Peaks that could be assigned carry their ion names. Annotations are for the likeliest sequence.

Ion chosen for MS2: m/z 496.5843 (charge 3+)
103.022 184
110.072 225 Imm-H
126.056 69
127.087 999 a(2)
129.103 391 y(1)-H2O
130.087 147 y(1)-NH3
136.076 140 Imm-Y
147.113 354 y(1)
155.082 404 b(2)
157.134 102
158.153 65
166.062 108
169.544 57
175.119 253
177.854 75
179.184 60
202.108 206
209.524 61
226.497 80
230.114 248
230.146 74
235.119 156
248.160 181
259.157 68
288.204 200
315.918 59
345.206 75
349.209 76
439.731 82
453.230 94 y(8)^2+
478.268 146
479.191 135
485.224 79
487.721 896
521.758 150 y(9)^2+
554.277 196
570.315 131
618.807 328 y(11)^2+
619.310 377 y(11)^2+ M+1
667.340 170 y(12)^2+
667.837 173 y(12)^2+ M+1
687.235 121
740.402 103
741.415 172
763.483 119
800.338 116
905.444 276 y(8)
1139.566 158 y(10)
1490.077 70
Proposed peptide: GPPPPHPQQANGYK - 90%
Modifications: none; Elemental formula: C67H98N20O19; Calculated monoisotopic mass: 1486.7317 Da; Error: -0.4 ppm; Explained intensity: 48%; Bond coverage: 6 of 13; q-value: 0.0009; Taxon: Saccharomyces cerevisiae; Measured neutral mass: 1486.731 Da; Order not fixed by the main ion series: G1-P2, P7-Y13

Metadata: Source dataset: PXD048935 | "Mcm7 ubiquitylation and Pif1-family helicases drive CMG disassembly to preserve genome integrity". The origin of the sample is Saccharomyces cerevisiae. Experimental condition: strain: W303 background; material: cell extract immunoprecipitate; time: mid S-phase; extract: IgG immunoprecipitation, gel lane cut into 40 slices. Proteins were subjected to digestion with trypsin. The experiment used Orbitrap Exploris 480 as its mass spectrometer.